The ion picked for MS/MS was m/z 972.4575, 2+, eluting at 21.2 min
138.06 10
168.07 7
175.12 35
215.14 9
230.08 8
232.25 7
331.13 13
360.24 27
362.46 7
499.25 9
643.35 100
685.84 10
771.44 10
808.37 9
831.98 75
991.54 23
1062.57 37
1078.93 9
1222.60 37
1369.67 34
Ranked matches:
* ITDNMFC(cam)AGYKPGEGKR 0.99
PTMs: carbamidomethylation on C7; Formula: C83H130N24O26S2; Calculated monoisotopic mass: 1942.9030 Da; Error: -1.3 ppm; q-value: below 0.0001; Taxon: Bos taurus; Residues whose order the peaks leave open: I1-T2, D3-M5, A8-Y10, P12-E14, G15-K16
Fragment ions:
m/z 643.35: y(6)
m/z 1222.60: y(11)
m/z 1062.57: y(10)
m/z 175.12: y(1)
m/z 1369.67: y(12)
m/z 360.24: y(3)
m/z 331.13: int(TDN)
m/z 771.44: y(7)
m/z 215.14: b(2)
m/z 230.08: int(DN)

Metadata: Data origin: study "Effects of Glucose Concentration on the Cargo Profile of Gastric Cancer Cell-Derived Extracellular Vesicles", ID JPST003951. Organism(s): Mus musculus. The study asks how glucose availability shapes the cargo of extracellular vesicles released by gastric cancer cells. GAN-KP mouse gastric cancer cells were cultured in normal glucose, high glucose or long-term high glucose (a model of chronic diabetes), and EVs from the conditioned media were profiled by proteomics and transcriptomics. Recorded for this sample: strain: GAN-KP gastric cancer cells; material: extracellular vesicles from conditioned medium. Digested with trypsin. Acquisition instrument: Q Exactive.